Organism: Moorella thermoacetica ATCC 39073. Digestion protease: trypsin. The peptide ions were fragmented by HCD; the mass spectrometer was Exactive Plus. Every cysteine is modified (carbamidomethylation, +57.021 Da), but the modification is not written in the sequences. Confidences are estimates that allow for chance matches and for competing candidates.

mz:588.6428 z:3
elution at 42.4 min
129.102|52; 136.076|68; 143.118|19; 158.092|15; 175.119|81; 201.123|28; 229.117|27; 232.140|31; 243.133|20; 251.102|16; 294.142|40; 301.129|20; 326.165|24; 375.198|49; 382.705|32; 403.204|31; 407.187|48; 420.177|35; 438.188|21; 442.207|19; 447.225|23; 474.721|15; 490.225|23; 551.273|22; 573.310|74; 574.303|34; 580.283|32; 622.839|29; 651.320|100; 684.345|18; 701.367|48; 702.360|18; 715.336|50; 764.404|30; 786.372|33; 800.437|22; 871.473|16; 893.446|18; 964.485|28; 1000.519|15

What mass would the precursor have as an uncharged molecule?
1762.907 Da = 3 × (m/z − 1.00728).

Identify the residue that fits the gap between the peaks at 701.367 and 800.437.
Here the gap is 99.070, a match for valine (V) with its residue mass of 99.068.

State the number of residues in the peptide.
The peptide has 18 residues.

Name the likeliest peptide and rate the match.
HVTGNAAIEAVQGIGNGR
Posterior probability: 99%

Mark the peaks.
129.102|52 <n/a>; 136.076|68 <n/a>; 143.118|19 <n/a>; 158.092|15 <y1-NH3>; 175.119|81 <y1>; 201.123|28 <internal VT>; 229.117|27 <n/a>; 232.140|31 <y2>; 243.133|20 <internal IE>; 251.102|16 <n/a>; 294.142|40 <n/a>; 301.129|20 <n/a>; 326.165|24 <b7^2>; 375.198|49 <n/a>; 382.705|32 <b8^2>; 403.204|31 <y4>; 407.187|48 <n/a>; 420.177|35 <n/a>; 438.188|21 <n/a>; 442.207|19 <n/a>; 447.225|23 <b9^2>; 474.721|15 <n/a>; 490.225|23 <n/a>; 551.273|22 <n/a>; 573.310|74 <y6>; 574.303|34 <n/a>; 580.283|32 <b6>; 622.839|29 <n/a>; 651.320|100 <b7>; 684.345|18 <y7-NH3>; 701.367|48 <y7>; 702.360|18 <n/a>; 715.336|50 <n/a>; 764.404|30 <b8>; 786.372|33 <n/a>; 800.437|22 <y8>; 871.473|16 <y9>; 893.446|18 <b9>; 964.485|28 <b10>; 1000.519|15 <y10>
Probable co-eluting peptide: HYHLFDYAGAPDAER/3 at m/z 587.94, with b2 301.129, y3 375.198, b3 438.188, y4 490.225, b4 551.273, y7 715.336, y8 786.372